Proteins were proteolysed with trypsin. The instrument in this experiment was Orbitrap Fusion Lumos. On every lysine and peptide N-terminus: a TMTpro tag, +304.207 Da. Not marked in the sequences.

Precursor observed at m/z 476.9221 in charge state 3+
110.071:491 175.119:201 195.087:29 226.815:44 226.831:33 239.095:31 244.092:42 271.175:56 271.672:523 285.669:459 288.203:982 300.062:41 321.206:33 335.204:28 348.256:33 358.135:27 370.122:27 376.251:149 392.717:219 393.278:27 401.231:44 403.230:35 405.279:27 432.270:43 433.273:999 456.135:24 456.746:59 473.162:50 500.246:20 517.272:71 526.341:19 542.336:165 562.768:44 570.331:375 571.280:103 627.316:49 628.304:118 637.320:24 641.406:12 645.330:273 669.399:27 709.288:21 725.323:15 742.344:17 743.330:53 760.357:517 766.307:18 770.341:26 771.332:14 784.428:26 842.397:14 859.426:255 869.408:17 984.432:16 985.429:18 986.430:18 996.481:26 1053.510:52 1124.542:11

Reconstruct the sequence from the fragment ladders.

Precursor (3+) at m/z 476.9221: neutral mass 1427.744 Da.

y-ion series, C-terminus onward, starting at 19.018 (water plus a proton):
y1 175.119: +156.101 = R
y2 288.203: +113.084 = L/I
y3 403.230: +115.027 = D
y4 517.272: +114.042 = N
y5 645.330: +128.058 = Q
y6 760.357: +115.027 = D
y7 859.426: +99.069 = V
y8 996.481: +137.055 = H
y9 1053.510: +57.029 = G
Taking the last y ion from MH+ leaves 375.24 = A with the terminal +304.21

The b ions, taken from the N-terminus, build up from a proton (1.007):
b1 376.251: +375.244 = A with the terminal +304.21
b2 433.273: +57.022 = G
b3 570.331: +137.058 = H
b4 669.399: +99.068 = V
b5 784.428: +115.029 = D

The peptide AGHVDQNDIR is the match, with a theoretical mass of 1427.744 Da. Caveat: nothing in these steps tells L from I.

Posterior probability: 99%
Peaks accounted for: 110.071 imm H, 175.119 y_1, 195.087 int. GH, 244.092 int. DQ, 271.175 y_2-NH3, 285.669 b_3++, 288.203 y_2, 335.204 b_4++, 348.256 a_1, 358.135 int. DQN, 376.251 b_1, 392.717 b_5++, 403.230 y_3, 405.279 a_2, 433.273 b_2, 456.746 b_6++, 473.162 int. DQND, 500.246 y_4-NH3, 517.272 y_4, 542.336 a_3, 562.768 b_8-NH3++, 570.331 b_3, 571.280 b_8++, 627.316 y_5-H2O, 628.304 y_5-NH3, 641.406 a_4, 645.330 y_5, 669.399 b_4, 742.344 y_6-H2O, 743.330 y_6-NH3, 760.357 y_6, 784.428 b_5, 842.397 y_7-NH3, 859.426 y_7, 996.481 y_8, 1053.510 y_9